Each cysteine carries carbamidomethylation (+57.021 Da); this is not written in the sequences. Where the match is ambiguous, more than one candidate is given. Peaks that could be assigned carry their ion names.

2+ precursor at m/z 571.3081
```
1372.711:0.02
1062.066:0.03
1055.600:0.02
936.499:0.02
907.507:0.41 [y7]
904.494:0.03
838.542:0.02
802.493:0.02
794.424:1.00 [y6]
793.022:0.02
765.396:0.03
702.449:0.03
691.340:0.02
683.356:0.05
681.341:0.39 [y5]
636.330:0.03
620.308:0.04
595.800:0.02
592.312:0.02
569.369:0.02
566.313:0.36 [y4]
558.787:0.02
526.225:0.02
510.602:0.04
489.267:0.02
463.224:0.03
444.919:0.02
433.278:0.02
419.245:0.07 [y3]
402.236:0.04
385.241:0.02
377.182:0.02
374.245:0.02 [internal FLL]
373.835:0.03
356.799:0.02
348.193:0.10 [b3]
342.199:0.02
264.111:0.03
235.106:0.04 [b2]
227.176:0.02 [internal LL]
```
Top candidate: SFLLDFMLR
How sure: weak, 50%
Other candidates: SFILDFMLR - weak, 50%
Observed mass: 1140.602 Da

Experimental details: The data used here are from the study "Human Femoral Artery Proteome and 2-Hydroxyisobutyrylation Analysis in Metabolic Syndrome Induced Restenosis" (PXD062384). The sample analysed here came from Homo sapiens. Peptides were generated by digestion with trypsin. The instrument used was timsTOF Pro. The software merged each recognised isotope cluster into one peak at charge 1.